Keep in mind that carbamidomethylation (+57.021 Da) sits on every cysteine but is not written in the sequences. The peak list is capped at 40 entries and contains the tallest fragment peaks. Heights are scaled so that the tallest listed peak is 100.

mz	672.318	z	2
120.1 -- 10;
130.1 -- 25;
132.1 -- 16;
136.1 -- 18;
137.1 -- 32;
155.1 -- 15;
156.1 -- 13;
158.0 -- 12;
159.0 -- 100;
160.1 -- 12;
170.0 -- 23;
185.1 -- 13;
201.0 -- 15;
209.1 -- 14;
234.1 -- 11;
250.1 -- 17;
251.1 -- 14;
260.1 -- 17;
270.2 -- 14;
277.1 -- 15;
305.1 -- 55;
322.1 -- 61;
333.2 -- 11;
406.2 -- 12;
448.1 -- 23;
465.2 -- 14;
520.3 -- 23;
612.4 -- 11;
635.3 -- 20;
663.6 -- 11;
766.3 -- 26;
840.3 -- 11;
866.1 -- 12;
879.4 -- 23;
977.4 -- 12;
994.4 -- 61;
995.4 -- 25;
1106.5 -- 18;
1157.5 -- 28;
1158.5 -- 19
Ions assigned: y1+ at 155.1 | y2+ at 270.2 | y3+ at 406.2 | y4+ at 520.3 | y5+ at 635.3 | y6+ at 766.3 | y7+ at 879.4 | y8+ at 994.4 | y9+ at 1157.5 | b3+ at 465.2 | y1-H2O+ at 137.1 | y8-NH3+ at 977.4 | b3-NH3+ at 448.1 | a2+ at 322.1 | precursor-H2O++ at 663.6 | immonium Y at 136.1 | y8+ iso1 at 995.4 | y9+ iso1 at 1158.5
Candidate: WYDLMDNK(+8)DK(+8) (99%)
Modified residues: a heavy SILAC label on K8 and a heavy SILAC label on K10
Theoretical neutral mass: 1342.6198 Da
Source protein: Extended synaptotagmin-1 (ESYT1, Q9BSJ8)
Residues: 1092-1101
Protein's organism: Homo sapiens
Precursor neutral mass: 1342.621 Da
Stretches of unproven order: none

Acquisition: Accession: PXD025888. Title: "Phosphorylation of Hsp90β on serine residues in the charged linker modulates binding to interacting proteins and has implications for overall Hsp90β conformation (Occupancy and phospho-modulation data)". Sample origin: Homo sapiens. The data come from Orbitrap Fusion. Expect fragment mass errors of up to 0.5 m/z.